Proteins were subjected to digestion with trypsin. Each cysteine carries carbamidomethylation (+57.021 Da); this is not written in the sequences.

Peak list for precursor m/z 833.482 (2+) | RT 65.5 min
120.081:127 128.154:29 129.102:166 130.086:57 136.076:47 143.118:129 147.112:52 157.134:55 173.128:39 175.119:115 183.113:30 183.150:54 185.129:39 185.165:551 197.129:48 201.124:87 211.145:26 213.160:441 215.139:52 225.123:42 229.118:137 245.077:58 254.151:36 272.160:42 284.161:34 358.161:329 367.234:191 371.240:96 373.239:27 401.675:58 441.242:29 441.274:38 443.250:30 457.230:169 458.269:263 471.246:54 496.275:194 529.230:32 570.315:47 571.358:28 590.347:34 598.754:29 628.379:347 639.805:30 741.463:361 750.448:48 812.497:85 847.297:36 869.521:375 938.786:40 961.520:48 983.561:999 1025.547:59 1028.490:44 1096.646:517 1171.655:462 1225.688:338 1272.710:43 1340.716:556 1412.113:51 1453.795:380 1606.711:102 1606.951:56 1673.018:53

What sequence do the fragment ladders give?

With a charge of 2+, the precursor at m/z 833.482 amounts to 1664.949 Da as a neutral molecule.

Beginning at water plus a proton (19.018), read the y ions from the C-terminus:
y1 175.119: +156.101 = R
y3 371.240: +196.121 = possibly P + V
y4 458.269: +87.029 = S
y5 571.358: +113.089 = L/I
y6 628.379: +57.021 = G
y7 741.463: +113.084 = L/I
y8 812.497: +71.034 = A
y9 869.521: +57.024 = G
y10 983.561: +114.040 = N
y11 1096.646: +113.085 = L/I
y12 1225.688: +129.042 = E
y13 1340.716: +115.028 = D
y14 1453.795: +113.079 = L/I
What is left from the last y ion to MH+: 212.16 = possibly L/I + V

b ladder as read from the N-terminus, with a proton (1.007) as the base:
b2 213.160: +212.153 = possibly L/I + V
b4 441.274: +228.114 = possibly D + L/I, or E + V
b5 570.315: +129.041 = E

Together the steps give <212.153>LDELNGALGLS<196.121>R, with each open stretch written as its mass. Each L may be isoleucine.

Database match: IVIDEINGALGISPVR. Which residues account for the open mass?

Gap 212.153 -> IV (212.152)
Gap 196.121 -> PV (196.121)
Peptide mass: 1664.946 Da (calculated).

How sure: 0.99
What each peak is: internal AL-CO 157.134, internal IS-CO 173.128, y1 175.119, internal IS-H2O 183.113, internal AL 185.129, a2 185.165, internal PV 197.129, internal IS 201.124, b2 213.160, internal ID 229.118, internal DE 245.077, internal SPV 284.161, internal IDE 358.161, y3 371.240, y4-NH3 441.242, b4 441.274, internal VIDE 457.230, y4 458.269, internal IDEI 471.246, b5 570.315, y5 571.358, y6 628.379, y7 741.463, y8 812.497, y9 869.521, y10 983.561, y11 1096.646, y12 1225.688, y13 1340.716, y14 1453.795